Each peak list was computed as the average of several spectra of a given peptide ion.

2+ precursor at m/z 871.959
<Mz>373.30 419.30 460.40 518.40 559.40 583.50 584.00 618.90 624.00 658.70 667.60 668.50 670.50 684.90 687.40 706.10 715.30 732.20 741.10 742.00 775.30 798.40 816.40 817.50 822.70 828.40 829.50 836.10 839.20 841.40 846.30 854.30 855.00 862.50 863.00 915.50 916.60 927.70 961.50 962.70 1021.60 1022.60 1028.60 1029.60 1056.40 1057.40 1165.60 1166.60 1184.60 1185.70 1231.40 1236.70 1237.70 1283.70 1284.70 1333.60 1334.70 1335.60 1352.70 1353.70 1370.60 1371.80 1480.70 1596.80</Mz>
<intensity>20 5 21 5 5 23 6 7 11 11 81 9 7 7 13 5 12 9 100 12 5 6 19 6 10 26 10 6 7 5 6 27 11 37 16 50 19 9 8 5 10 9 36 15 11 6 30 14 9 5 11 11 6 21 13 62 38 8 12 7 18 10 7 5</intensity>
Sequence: VYFPAHIVEQVSPEK (confident, 99%)
Calculated monoisotopic mass: 1741.9039 Da; Explained intensity: 73%; Order not shown by the fragments: P13-E14
Identified fragments:
373.30: y3
460.40: y4
559.40: y5
583.50: y10++
618.90: y11++
667.60: y12++
687.40: y6
715.30: b6
741.10: y13++
798.40: y7-H2O
816.40: y7
817.50: y7 M+1
822.70: y14++
828.40: b7
829.50: b7 M+1
862.50: p-H2O++
915.50: y8
916.60: y8 M+1
1028.60: y9
1029.60: y9 M+1
1165.60: y10
1184.60: b10
1185.70: b10 M+1
1236.70: y11
1237.70: y11 M+1
1283.70: b11
1284.70: b11 M+1
1333.60: y12
1334.70: y12 M+1
1352.70: b12-H2O
1370.60: b12
1480.70: y13
1596.80: b14

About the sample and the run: The sample material stems from Schizosaccharomyces pombe. Method used for fragmentation: CID. Low-resolution MS/MS; allow 0.5 m/z on fragment masses.